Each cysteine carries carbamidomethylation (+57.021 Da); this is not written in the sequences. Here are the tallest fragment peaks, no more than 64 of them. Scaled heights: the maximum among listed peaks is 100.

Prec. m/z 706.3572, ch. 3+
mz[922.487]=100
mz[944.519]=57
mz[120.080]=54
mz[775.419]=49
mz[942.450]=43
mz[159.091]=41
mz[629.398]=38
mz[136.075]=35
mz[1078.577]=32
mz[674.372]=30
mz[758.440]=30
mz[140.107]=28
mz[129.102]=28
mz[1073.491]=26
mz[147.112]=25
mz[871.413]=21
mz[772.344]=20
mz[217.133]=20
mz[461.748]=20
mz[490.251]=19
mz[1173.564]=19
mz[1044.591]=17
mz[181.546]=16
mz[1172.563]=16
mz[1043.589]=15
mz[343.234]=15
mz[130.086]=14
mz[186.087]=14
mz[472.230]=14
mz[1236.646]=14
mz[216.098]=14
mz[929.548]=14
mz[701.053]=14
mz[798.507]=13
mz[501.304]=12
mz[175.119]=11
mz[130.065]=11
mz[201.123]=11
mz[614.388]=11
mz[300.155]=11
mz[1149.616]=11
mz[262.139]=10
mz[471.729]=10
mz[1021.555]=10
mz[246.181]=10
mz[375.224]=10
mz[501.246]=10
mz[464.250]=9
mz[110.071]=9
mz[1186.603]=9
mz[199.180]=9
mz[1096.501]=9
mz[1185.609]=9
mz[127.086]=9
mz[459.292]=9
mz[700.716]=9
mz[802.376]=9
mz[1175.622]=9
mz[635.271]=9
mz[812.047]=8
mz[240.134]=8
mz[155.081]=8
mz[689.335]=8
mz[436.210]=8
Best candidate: ANNTFYGLSAGVFTK(prop)DIDK
Match probability: 0.90
Chemical formula: C96H145N23O31 | Calculated monoisotopic mass: 2116.0477 Da | Precursor error: +1.0 ppm | Matched intensity: 41% | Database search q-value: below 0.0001 | Measured neutral mass: 2116.050 Da
Fragment annotation: 922.487 [y7]; 120.080 [immonium F]; 775.419 [y6]; 136.075 [immonium Y]; 1078.577 [y9]; 674.372 [y5]; 129.102 [y1-H2O]; 147.112 [y1]; 461.748 [y7++]; 490.251 [y4]; 130.086 [y1-NH3]; 186.087 [b2]; 1236.646 [y11]; 216.098 [internal-SAG]; 1149.616 [y10]; 262.139 [y2]; 1021.555 [y8]; 375.224 [y3]; 1096.501 [b11]

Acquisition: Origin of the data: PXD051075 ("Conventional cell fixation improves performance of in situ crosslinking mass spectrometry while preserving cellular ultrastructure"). Species listed for the study: Escherichia coli and Homo sapiens. Enzymatic digestion was performed using trypsin. Instrument used: Orbitrap Eclipse. Fragmentation used: HCD.